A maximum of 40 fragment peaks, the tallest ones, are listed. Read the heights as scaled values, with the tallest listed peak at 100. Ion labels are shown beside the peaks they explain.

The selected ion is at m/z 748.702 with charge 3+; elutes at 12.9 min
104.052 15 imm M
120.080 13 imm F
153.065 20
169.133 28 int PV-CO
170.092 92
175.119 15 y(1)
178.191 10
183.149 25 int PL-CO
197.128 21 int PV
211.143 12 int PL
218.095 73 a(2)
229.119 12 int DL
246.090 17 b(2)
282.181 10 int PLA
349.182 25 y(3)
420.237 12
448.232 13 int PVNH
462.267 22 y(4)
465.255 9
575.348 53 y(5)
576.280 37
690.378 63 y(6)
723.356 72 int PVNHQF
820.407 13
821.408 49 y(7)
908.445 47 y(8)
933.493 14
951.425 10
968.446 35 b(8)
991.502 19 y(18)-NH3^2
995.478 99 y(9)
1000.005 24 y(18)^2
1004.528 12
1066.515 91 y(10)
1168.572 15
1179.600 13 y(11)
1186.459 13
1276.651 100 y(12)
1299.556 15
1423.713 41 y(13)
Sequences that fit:
* NMPVNHQFPLASSMDLLSSR | 0.99
Theoretical neutral mass: 2243.0827 Da
Intensity explained: 79%
Bond coverage: 13 of 19
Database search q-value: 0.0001
Precursor neutral mass: 2243.084 Da

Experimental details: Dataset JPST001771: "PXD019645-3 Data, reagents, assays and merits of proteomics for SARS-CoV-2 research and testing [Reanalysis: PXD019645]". Conditions of this sample: material: cells. Digestion: trypsin. Spectra were acquired on Orbitrap Fusion Lumos.